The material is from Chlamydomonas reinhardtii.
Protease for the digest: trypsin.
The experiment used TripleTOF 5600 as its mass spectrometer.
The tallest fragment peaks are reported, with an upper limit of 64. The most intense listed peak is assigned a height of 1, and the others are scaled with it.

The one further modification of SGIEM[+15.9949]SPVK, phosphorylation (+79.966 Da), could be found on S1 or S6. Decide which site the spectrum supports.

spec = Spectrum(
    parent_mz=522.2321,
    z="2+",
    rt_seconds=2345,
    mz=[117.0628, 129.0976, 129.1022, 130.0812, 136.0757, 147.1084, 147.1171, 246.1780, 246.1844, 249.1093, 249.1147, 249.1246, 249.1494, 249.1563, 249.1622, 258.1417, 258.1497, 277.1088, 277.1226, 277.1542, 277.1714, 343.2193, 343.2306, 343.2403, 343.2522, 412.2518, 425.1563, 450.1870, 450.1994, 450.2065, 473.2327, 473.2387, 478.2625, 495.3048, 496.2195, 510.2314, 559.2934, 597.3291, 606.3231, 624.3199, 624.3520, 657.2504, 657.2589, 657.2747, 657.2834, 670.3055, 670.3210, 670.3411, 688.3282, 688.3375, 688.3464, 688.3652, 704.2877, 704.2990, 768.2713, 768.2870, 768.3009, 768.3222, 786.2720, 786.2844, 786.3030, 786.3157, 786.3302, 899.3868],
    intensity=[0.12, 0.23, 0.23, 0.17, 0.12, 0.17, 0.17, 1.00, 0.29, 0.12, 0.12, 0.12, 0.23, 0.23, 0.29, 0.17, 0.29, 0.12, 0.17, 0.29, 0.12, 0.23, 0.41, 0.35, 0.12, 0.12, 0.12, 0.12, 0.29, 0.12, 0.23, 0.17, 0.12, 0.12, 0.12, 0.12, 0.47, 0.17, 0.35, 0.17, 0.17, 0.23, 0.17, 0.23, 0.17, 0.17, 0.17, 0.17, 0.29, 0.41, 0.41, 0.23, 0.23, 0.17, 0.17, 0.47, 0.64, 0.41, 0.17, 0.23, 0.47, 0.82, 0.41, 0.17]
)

Localized to S6: SGIEM[+15.9949]S[+79.9663]PVK. Checked against y7++ at 450.1994, y5 at 657.2747 and y6 at 786.3157: S6 fits, no fit for S1.

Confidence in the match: secure
Annotation: 786.3157 (y6), 768.3009 (y6-H2O), 559.2934 (y5-H3PO4), 343.2306 (y3), 688.3375 (y6-H3PO4), 246.1844 (y2), 450.1994 (y7++), 129.1022 (y1-H2O), 657.2747 (y5), 258.1417 (b3), 473.2387 (precursor-H3PO4++), 899.3868 (y7), 412.2518 (y4-H3PO4), 510.2314 (y4)